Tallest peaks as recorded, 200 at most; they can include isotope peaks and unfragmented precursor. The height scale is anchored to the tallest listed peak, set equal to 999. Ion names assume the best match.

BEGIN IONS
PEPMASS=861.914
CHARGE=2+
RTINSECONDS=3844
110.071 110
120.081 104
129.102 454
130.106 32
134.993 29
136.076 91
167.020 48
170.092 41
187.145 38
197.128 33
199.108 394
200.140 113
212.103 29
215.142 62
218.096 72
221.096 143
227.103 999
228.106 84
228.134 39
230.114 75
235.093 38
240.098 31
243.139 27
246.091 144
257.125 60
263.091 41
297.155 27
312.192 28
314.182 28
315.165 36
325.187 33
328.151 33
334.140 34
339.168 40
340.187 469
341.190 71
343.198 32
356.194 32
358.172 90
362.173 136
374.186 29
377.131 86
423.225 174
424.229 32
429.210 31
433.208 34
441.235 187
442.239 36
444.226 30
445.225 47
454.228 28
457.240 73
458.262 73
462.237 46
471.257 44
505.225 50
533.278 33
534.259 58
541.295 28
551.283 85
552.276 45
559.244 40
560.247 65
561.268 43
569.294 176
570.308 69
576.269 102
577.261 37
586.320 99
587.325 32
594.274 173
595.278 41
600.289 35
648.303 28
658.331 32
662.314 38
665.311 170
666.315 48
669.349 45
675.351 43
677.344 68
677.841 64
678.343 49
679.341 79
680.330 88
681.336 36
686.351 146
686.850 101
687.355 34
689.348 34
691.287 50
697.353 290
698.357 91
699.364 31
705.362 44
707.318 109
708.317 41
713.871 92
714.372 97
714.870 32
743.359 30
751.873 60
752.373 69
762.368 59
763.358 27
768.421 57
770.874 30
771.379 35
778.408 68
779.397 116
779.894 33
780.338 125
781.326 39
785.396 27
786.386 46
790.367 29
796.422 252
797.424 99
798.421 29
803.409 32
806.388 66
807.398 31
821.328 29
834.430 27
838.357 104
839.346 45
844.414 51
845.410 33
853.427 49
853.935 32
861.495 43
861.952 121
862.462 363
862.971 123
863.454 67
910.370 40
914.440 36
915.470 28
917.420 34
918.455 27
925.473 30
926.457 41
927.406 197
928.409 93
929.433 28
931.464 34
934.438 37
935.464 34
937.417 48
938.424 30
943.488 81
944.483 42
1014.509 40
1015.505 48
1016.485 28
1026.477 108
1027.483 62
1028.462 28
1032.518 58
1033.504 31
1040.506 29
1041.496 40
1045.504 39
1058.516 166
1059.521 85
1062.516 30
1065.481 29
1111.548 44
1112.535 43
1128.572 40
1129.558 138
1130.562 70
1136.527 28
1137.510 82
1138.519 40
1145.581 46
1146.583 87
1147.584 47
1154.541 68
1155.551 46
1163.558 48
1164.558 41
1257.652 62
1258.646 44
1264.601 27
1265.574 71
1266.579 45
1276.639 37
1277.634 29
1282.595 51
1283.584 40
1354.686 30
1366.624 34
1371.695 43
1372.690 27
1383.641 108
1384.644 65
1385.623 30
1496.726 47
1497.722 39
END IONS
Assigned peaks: y2 = 221.096; y5 = 594.274; y6 = 665.311; y7 = 780.338; y8 = 927.406; y9 = 1026.477; y10 = 1154.541; y11 = 1282.595; y12 = 1383.641; y13 = 1496.726; b2 = 227.103; b3 = 340.187; b4 = 441.235; b5 = 569.294; b6 = 697.353; b7 = 796.422; b8 = 943.488; b9 = 1058.516; b10 = 1129.558; b11 = 1257.652; b12 = 1371.695; b12^2+ = 686.351; b13^2+ = 751.873; y9-NH3^2+ = 505.225; y10-H2O = 1136.527; y10-NH3 = 1137.510; y11-NH3 = 1265.574; y12-NH3 = 1366.624; b4-H2O = 423.225; b5-H2O = 551.283; b6-H2O = 679.341; b6-NH3 = 680.330; b7-H2O = 778.408; b7-NH3 = 779.397; b8-H2O = 925.473; b8-NH3 = 926.457; b9-H2O = 1040.506; b9-NH3 = 1041.496; b10-H2O = 1111.548; b10-NH3 = 1112.535; b12-H2O^2+ = 677.344; b13-NH3^2+ = 743.359; a2 = 199.108; a3 = 312.192; a5 = 541.295; a7 = 768.421; int. LT-CO = 187.145; int. LT-H2O = 197.128; int. AK = 200.140; int. TQ-H2O = 212.103; int. LT = 215.142; int. NM-CO = 218.096; int. QV = 228.134; int. TQ = 230.114; int. MM-CO = 235.093; int. NM = 246.091; int. QQ = 257.125; int. MM = 263.091; int. AKN = 314.182; int. DAK = 315.165; int. LTQ-H2O = 325.187; int. FDA = 334.140; int. LTQ = 343.198; int. QQV = 356.194; int. TQQ = 358.172; int. VFD = 362.173; int. KNM = 374.186; int. NMM = 377.131; int. DAKN = 429.210; int. VFDA = 433.208; int. AKNM = 445.225; int. TQQV = 457.240; int. FDAK = 462.237; int. LTQQ = 471.257; Imm-F = 120.081; b2 M+1 = 228.106; b3 M+1 = 341.190; b4-H2O M+1 = 424.229; b4 M+1 = 442.239; y5 M+1 = 595.278; y6 M+1 = 666.315; b12-H2O^2+ M+1 = 677.841; b12-H2O^2+ M+2 = 678.343; b6-NH3 M+1 = 681.336; b12^2+ M+1 = 686.850; b12^2+ M+2 = 687.355; b6 M+1 = 698.357; b6 M+2 = 699.364; b13^2+ M+1 = 752.373; b7 M+1 = 797.424; b7 M+2 = 798.421; y8 M+1 = 928.409; b8 M+1 = 944.483; y9 M+1 = 1027.483; b9 M+1 = 1059.521; b10 M+1 = 1130.562; y10-NH3 M+1 = 1138.519; y10 M+1 = 1155.551; b11 M+1 = 1258.646; y11-NH3 M+1 = 1266.579; b12 M+1 = 1372.690; y12 M+1 = 1384.644; y13 M+1 = 1497.722
Putative peptide: PELTQQVFDAKNMMA
How sure: 99%
Chemical formula: C74H119N19O24S2
Theoretical neutral mass: 1721.8117 Da
Share of listed intensity explained: 64%
Backbone bonds with an ion: 12 of 14
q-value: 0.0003
Protein match: Tubulin beta chain (TUBB, P07437)
Protein's organism: Homo sapiens

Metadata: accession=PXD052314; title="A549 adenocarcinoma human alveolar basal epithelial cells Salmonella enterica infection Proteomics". The study's record names Escherichia coli and Homo sapiens. Recorded for this sample: strain: A549; material: cells. Which protease was used? None; the peptides were measured undigested. Fragmentation: HCD; instrument: Orbitrap Exploris 480.